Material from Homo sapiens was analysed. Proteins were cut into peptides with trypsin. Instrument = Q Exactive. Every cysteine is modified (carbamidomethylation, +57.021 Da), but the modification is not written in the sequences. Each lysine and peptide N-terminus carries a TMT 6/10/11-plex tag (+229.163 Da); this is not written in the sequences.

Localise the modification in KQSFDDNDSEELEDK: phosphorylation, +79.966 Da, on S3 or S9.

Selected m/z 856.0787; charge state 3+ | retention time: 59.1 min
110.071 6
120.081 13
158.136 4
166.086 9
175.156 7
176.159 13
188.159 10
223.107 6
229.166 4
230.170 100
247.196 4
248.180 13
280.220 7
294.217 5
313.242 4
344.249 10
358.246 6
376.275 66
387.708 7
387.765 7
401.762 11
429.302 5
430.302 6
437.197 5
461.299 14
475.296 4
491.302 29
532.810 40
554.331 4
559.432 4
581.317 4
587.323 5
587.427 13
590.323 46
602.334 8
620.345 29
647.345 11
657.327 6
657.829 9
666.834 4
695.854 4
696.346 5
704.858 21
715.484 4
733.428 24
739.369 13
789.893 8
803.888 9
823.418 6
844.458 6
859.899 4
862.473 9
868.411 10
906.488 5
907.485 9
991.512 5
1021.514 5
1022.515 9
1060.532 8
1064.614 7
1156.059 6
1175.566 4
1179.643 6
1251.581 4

S9 is the modified position, so the peptide reads KQSFDDNDS[Phospho]EELEDK. Checked against b5^2+ at 532.810, b6^2+ at 590.323 and b8^2+ at 704.858: S9 fits, no fit for S3.

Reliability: 0.99
Marked peaks:
120.081: F immonium
230.170: whole tag
294.217: b1^2+
358.246: b2^2+
376.275: y1
401.762: b3^2+
475.296: b4^2+
491.302: y2
532.810: b5^2+
559.432: a1
581.317: b6-H2O^2+
587.427: b1
590.323: b6^2+
602.334: y3-H2O
620.345: y3
647.345: b7^2+
695.854: b8-H2O^2+
696.346: b8-NH3^2+
704.858: b8^2+
715.484: b2
733.428: y4
739.369: b9-H3PO4^2+
803.888: b10-H3PO4^2+
823.418: precursor-H3PO4^3+
844.458: y5-H2O
862.473: y5
868.411: b11-H3PO4^2+
991.512: y6
1060.532: y7-H3PO4
1064.614: b5
1175.566: y8-H3PO4
1179.643: b6